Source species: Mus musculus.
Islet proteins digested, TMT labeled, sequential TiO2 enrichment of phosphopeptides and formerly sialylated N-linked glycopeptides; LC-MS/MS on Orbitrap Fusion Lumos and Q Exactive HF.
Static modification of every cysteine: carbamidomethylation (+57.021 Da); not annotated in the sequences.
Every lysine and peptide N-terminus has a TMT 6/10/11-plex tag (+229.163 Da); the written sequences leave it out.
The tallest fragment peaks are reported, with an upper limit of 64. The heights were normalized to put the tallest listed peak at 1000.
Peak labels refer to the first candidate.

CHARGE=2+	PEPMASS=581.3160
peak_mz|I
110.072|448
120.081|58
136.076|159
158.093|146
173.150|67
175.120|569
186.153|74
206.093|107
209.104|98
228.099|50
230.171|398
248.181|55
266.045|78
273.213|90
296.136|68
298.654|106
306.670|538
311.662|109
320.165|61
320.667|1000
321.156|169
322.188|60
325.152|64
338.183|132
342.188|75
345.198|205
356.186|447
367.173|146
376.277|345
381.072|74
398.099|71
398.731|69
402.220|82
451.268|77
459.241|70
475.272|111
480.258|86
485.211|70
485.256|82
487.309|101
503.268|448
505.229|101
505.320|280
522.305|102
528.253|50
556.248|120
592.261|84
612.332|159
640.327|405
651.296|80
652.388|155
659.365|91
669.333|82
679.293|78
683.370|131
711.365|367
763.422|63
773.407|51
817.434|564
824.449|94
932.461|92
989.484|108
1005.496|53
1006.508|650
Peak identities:
175.120	y1 +R
338.183	y2 +Y
451.268	y3 +I
522.305	y4 +A
659.365	y5 +H
817.434	y7 +GT
345.198	b1 +N[Deamidated]
402.220	b2 +G
503.268	b3 +T
640.327	b4 +H
320.667	b4^2
711.365	b5 +A
356.186	b5^2
824.449	b6 +I
158.093	y1-NH3
321.156	y2-NH3
485.256	b3-H2O
311.662	b4-H2O^2
475.272	a3
612.332	a4
683.370	a5
209.104	internal HA
296.136	internal GTH
322.188	internal HAI
367.173	internal GTHA
110.072	Imm-H
136.076	Imm-Y
230.171	whole tag
Hits:
* N[Deamidated]GTHAIYR (confident, 99%)
Modified residues: deamidation on N1 | Bonds covered: 7 of 7 | Organism: Mus musculus | Precursor neutral mass: 1160.617 Da | Residues whose order the peaks leave open: none